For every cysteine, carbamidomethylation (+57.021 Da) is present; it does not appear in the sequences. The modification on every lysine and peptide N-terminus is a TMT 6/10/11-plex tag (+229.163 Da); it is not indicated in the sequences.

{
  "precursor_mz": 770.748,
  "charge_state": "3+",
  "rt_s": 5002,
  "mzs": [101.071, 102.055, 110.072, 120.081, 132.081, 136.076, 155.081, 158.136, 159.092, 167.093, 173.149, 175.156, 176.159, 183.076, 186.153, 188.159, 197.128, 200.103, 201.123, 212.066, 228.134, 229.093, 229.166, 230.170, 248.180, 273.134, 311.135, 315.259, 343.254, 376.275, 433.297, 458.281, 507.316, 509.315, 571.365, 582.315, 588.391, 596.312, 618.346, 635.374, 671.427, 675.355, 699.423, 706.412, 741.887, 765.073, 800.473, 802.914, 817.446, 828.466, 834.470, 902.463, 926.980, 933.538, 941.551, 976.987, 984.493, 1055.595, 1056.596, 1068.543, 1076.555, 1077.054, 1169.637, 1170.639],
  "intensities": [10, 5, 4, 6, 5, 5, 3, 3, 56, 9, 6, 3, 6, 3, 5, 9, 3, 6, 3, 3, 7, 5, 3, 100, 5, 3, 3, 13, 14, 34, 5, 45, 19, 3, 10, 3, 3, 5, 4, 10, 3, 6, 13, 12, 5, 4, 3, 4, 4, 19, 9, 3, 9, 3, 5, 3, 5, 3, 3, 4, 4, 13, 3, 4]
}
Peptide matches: unassigned

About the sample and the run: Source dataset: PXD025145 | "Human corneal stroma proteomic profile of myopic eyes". Derived from Homo sapiens. Experimental condition: run type: fraction series; material: corneal stroma tissue (surgical lenticule); clinical group: myopia; tmt channels: low myopia (3 pools) and high myopia (3 pools); fraction: fraction 14. Digested with trypsin. Spectra were recorded on Q Exactive using HCD fragmentation.